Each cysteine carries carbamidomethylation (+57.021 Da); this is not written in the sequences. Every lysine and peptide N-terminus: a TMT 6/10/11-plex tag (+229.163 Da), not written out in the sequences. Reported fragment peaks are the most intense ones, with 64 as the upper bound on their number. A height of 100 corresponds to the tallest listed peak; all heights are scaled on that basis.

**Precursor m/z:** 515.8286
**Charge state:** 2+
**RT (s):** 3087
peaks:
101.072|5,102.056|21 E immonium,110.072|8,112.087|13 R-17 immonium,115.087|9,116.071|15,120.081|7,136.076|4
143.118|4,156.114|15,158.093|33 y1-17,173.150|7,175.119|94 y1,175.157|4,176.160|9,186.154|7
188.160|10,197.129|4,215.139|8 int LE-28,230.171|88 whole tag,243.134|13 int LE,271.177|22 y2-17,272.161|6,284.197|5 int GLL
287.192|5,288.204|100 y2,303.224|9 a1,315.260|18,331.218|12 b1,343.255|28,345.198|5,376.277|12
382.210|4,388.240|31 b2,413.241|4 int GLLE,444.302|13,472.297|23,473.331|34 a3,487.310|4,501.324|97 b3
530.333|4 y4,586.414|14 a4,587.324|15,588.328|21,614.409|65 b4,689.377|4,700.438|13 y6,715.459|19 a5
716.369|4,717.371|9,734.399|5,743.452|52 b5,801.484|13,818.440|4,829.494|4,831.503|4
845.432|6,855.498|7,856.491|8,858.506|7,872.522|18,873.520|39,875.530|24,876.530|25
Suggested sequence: TGLLELR
Probability correct: 0.98
Modifications: only the fixed ones
Calculated monoisotopic mass: 1029.6385 Da
Precursor mass error: +4.0 ppm
Matched intensity: 63%
Bonds covered: 6 of 6
Protein: Alpha-1-syntrophin (Snta1, Q61234)
Protein's organism: Mus musculus
Observed mass: 1029.643 Da
Stretches of unproven order: none

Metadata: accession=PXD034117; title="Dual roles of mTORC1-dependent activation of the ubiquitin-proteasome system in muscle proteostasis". Derived from Mus musculus. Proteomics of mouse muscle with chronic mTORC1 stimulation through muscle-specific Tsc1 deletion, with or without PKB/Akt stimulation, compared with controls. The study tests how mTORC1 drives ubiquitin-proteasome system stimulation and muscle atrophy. The sample: material: skeletal muscle. Enzyme used for proteolysis: trypsin. The peptides were measured on Q Exactive HF.